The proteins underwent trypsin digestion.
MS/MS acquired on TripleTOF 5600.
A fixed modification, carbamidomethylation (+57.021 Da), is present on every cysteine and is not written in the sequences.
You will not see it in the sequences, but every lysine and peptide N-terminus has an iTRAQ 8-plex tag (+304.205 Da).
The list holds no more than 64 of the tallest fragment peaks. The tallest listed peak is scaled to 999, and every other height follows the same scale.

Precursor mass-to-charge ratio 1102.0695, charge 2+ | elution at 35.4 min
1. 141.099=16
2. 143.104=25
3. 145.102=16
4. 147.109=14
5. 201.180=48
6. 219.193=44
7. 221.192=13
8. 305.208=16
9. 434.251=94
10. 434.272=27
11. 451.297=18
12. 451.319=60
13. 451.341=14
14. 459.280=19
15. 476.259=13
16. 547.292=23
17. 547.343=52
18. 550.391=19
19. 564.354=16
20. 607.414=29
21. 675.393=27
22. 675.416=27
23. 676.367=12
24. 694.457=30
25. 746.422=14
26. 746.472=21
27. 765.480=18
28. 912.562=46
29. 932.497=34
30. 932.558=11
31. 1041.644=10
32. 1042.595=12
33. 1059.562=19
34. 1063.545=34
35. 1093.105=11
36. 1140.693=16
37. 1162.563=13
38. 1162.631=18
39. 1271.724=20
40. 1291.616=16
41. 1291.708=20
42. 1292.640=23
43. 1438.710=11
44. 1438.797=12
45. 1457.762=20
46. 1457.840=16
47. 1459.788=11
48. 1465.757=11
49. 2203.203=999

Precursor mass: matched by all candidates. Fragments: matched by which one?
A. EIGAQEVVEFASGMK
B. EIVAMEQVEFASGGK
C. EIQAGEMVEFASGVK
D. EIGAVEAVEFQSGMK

Final answer: C, EIQAGEMVEFASGVK. Matched b and y ions stand at 5 for A, 3 for B, 14 for C and 4 for D.

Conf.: very high, 99%
Ions assigned: 451.319 (y1), 550.391 (y2), 607.414 (y3), 765.480 (y5), 912.562 (y6), 1457.762 (y11), 434.251 (b1), 547.343 (b2), 675.393 (b3), 746.422 (b4), 932.497 (b6), 1063.545 (b7), 1162.631 (b8), 1438.710 (b10), 1093.105 (precursor-H2O²⁺), 2203.203 (precursor)